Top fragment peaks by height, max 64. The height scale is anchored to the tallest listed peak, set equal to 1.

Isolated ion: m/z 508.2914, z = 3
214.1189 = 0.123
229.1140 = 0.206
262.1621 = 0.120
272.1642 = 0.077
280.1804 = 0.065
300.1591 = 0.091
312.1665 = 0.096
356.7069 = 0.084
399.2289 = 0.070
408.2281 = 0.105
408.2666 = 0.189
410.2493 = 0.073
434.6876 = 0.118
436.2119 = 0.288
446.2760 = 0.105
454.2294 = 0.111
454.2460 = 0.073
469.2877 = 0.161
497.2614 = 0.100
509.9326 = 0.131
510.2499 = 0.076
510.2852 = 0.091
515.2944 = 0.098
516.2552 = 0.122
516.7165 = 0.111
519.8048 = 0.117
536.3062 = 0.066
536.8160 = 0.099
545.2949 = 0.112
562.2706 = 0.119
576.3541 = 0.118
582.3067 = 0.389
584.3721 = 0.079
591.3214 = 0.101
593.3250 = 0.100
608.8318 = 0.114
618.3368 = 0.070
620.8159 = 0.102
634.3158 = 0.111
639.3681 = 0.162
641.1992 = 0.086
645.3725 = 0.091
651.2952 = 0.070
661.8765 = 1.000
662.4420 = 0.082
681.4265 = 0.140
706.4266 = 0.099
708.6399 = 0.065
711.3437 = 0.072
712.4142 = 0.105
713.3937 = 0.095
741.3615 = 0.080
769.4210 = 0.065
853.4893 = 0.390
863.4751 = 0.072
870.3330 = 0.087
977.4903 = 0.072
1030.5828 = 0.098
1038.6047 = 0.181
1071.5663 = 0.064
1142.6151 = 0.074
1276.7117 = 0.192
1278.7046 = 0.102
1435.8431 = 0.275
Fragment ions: internal IGE 300.1591, internal IK[Carbamidomethyl]F 446.2760, y8++ 519.8048, y4 536.3062, y9++ 576.3541, y5 593.3250, y11++ 661.8765, y6 706.4266, y7 853.4893, y8 1038.6047, y12 1435.8431
ID: SLGNIK[Carbamidomethyl]FIGELFK
Match probability: 0.80
Alternative assignments: SIGNIK[Carbamidomethyl]FIGELFK, probability 0.05
The sequence fits with Ile and with Leu.
Neutral mass: 1521.852 Da

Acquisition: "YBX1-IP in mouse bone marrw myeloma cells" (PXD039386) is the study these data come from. Biological source: Mus musculus. Proteins interacting with YBX1 were immunoprecipitated from total lysate of mouse bone marrow myeloma cells using a YBX1 antibody and identified by mass spectrometry. Recorded for this sample: material: bone marrow myeloma cells; treatment: immunoprecipitation with anti-YBX1 antibody; extract: YBX1 immunoprecipitate, in-gel trypsin digest. The peptides come from proteins digested with trypsin. Acquired on Q Exactive HF with CID.